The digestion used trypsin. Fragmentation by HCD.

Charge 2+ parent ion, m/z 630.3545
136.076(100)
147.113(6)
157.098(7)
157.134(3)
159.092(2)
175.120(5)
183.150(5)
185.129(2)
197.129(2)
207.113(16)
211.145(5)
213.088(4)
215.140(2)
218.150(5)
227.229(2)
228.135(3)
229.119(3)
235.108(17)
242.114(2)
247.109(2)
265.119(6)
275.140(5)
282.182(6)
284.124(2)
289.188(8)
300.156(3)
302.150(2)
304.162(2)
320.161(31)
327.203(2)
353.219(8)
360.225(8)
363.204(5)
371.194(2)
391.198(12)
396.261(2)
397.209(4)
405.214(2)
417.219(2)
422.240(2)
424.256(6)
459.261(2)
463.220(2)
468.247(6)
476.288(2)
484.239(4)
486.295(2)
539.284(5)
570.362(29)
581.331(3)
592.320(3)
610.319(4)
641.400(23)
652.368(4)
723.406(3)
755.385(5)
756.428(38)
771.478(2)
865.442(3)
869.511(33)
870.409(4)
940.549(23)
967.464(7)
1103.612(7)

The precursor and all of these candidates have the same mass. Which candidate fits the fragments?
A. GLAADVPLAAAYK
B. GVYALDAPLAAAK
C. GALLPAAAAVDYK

B

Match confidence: 99%
Annotation:
* 136.076 = Y immonium
* 147.113 = y1+
* 157.098 = b2+
* 157.134 = internal-AL-CO
* 183.150 = internal-PL-CO
* 185.129 = internal-AL
* 207.113 = internal-YA-CO
* 211.145 = internal-PL
* 218.150 = y2+
* 229.119 = internal-LD
* 235.108 = internal-YA
* 282.182 = internal-APL
* 284.124 = internal-DAP
* 289.188 = y3+
* 300.156 = internal-ALD
* 302.150 = b3-H2O+
* 320.161 = b3+
* 327.203 = internal-LAAA
* 353.219 = internal-APLA
* 360.225 = y4+
* 363.204 = a4+
* 371.194 = internal-ALDA
* 391.198 = b4+
* 397.209 = internal-LDAP
* 424.256 = internal-PLAAA
* 463.220 = internal-YALD
* 570.362 = y6+
* 641.400 = y7+
* 756.428 = y8+
* 869.511 = y9+
* 940.549 = y10+
* 1103.612 = y11+